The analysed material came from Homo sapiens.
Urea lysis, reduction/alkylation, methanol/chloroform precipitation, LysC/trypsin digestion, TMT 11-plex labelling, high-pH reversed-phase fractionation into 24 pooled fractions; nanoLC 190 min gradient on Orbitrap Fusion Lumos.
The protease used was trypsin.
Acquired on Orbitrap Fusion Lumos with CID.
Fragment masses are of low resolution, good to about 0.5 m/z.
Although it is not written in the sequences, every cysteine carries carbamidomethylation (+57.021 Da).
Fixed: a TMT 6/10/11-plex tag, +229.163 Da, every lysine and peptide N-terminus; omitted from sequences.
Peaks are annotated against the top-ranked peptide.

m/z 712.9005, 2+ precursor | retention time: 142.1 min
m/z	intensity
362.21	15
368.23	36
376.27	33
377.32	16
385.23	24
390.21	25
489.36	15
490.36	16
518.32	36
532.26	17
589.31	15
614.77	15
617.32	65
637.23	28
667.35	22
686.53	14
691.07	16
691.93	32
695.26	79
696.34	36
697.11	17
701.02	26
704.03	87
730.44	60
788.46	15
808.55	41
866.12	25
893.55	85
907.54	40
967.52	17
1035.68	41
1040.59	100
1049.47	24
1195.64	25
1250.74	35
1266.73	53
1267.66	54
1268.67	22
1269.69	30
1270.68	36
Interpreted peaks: 385.23 (y3 +PIR); 532.26 (y4 +F); 695.26 (y5 +Y); 808.55 (y6 +I); 907.54 (y7 +V); 1035.68 (y8 +Q); 390.21 (b1 +C); 518.32 (b2 +Q); 617.32 (b3 +V); 730.44 (b4 +I); 893.55 (b5 +Y); 1040.59 (b6 +F); 1250.74 (b8 +PI); 368.23 (y3-NH3); 362.21 (a1); 490.36 (a2); 589.31 (a3); 704.03 (parent-H2O^2); 696.34 (y5 M+1)
Plausible peptides:
- CQVIYFPIR: high, 99%
Mods: only the fixed ones
Elemental formula: C64[13C]4H106N15[15N]O15S
Calculated mass: 1423.7849 Da
Error: +1.1 ppm
Explained intensity: 61%
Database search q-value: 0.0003
Protein: tRNA-queuosine alpha-mannosyltransferase (GTDC1, Q4AE62)
Position in protein: 160-168
Stretches of unproven order: P7-I8